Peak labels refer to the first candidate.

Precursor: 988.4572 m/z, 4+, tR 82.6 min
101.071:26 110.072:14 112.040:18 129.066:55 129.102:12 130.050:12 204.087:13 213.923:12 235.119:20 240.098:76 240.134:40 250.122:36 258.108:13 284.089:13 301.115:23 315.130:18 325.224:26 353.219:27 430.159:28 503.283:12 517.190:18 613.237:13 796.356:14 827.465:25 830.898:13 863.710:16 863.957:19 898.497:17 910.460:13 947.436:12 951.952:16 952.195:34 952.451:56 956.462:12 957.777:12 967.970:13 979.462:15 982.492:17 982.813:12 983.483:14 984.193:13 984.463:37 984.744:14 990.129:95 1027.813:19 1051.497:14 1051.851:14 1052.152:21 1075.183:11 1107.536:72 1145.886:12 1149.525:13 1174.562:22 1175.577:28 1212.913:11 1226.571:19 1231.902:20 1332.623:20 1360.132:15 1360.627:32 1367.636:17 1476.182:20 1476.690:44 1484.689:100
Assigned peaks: 250.122 y2, 910.460 y14(2+), 967.970 y15(2+), 1174.562 y19(2+), 1367.636 y23(2+), 957.777 y24(3+), 1484.689 y25(2+), 990.129 y25(3+), 1027.813 y26(3+), 1051.497 y27(3+), 1075.183 y28(3+), 1107.536 y29(3+), 1212.913 y32(3+), 1231.902 y33(3+), 130.050 b1, 258.108 b2, 315.130 b3, 430.159 b4, 517.190 b5, 129.102 y1-H2O, 1476.182 y25-NH3(2+), 240.098 b2-H2O, 984.193 precursor-NH3(4+), 235.119 internal-PH, 240.134 internal-PAA, 301.115 internal-QGD, 353.219 internal-PAAI, 101.071 imm(Q), 110.072 imm(H), 1476.690 y25-NH3(2+)+i
Peptide call: (ac)-SQGDSNPAAIPHAAEDIQGDDRWMSQHNRFVLDCK (high, 90%)
Chemical formula: C166H252N52O57S2; Error: +3.5 ppm; Share of listed intensity explained: 56%; Bond coverage: 16 of 34; Organism: Mus musculus; Measured neutral mass: 3949.800 Da; Stretches of unproven order: A13-D16, I17-D20, R22-D33, C34-K35

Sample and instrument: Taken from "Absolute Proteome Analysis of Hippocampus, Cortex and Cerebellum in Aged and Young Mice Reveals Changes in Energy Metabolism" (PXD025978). Origin (species): Mus musculus. Experimental condition: strain: C57BL/10J; extract: SDS lysate, MED FASP LysC and trypsin digest. Enzymatic digestion was performed using trypsin. The instrument in this experiment was Q Exactive HF; ions were fragmented by HCD.